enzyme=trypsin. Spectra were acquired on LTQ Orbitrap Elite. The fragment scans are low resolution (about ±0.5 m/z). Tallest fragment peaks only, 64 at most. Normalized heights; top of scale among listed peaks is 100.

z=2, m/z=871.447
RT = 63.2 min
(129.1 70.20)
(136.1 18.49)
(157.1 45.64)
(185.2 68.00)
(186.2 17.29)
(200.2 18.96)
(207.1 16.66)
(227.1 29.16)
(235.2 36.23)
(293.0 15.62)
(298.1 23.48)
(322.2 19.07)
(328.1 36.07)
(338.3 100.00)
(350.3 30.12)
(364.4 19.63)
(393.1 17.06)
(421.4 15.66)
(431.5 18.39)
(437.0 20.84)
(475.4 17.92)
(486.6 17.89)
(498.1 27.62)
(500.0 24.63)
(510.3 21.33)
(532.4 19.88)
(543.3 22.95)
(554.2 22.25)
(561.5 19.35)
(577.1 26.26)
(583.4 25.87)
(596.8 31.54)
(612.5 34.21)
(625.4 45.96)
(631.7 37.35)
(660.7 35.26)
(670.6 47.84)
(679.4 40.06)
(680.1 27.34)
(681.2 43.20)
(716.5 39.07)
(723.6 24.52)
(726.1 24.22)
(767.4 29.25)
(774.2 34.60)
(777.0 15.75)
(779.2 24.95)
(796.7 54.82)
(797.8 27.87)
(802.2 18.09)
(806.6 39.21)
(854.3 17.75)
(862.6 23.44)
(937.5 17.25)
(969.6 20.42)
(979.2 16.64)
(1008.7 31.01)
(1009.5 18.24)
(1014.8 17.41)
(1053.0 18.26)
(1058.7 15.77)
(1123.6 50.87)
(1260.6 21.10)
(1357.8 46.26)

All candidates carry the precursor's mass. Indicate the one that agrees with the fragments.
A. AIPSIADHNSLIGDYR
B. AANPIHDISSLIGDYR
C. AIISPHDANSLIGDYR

Chosen: C (AIISPHDANSLIGDYR). Matching b and y ions: 6 for A, 2 for B and 11 for C.

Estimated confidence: high, 99%
Fragment ions: 136.1 = imm. Y, 157.1 = a2+ or y1-H2O+, 185.2 = b2+, 338.3 = y2+, 510.3 = y4+, 679.4 = y12++, 716.5 = b7-H2O+, 862.6 = parent-H2O++, 937.5 = y8+, 1008.7 = y9+, 1123.6 = y10+, 1260.6 = y11+, 1357.8 = y12+